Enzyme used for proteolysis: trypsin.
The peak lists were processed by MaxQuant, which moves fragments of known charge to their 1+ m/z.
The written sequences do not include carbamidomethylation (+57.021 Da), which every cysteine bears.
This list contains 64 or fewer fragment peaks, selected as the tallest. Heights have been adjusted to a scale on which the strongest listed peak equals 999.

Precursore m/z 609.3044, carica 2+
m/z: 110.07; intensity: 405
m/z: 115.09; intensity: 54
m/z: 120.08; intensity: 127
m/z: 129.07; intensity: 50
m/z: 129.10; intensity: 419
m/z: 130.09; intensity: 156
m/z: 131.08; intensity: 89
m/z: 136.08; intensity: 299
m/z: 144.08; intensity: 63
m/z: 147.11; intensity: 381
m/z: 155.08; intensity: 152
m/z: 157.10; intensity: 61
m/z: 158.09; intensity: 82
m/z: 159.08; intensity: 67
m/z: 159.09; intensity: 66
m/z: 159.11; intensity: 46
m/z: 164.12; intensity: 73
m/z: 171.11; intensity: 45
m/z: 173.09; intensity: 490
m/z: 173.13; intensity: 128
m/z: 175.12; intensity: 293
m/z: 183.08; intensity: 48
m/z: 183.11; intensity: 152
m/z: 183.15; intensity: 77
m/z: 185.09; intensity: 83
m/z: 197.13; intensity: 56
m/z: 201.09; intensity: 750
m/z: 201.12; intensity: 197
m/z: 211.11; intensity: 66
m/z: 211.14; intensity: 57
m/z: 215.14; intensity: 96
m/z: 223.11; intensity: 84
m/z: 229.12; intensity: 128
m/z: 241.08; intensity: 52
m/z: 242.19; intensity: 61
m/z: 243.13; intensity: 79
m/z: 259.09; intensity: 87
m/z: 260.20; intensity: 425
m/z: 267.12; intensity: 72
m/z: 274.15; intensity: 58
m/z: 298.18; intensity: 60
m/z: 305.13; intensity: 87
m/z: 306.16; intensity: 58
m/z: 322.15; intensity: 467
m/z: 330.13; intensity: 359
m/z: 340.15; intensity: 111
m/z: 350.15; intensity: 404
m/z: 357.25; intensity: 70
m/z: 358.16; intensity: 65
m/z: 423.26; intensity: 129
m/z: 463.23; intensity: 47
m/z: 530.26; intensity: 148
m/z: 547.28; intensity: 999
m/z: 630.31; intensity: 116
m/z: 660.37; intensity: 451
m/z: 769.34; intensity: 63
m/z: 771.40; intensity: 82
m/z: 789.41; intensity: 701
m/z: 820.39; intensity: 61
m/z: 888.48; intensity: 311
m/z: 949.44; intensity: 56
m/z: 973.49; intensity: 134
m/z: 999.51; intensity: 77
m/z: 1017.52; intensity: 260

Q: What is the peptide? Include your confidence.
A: AEEVELPSTSR [99%]

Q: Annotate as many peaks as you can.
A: 157.10 PS-CO internal, 158.09 y1-NH3, 173.09 a2, 175.12 y1, 183.08 b2-H2O, 183.15 LP-CO internal, 185.09 PS internal, 201.09 b2, 201.12 EV-CO internal, 211.11 EV-H2O internal, 211.14 LP internal, 215.14 EL-CO internal, 229.12 EV internal, 241.08 EE-H2O internal, 243.13 EL internal, 259.09 EE internal, 274.15 y5++, 298.18 LPS internal, 330.13 b3, 340.15 EEV-H2O internal, 358.16 EEV internal, 530.26 y5-NH3, 547.28 y5, 660.37 y6, 771.40 y7-H2O, 789.41 y7, 888.48 y8, 999.51 y9-H2O, 1017.52 y9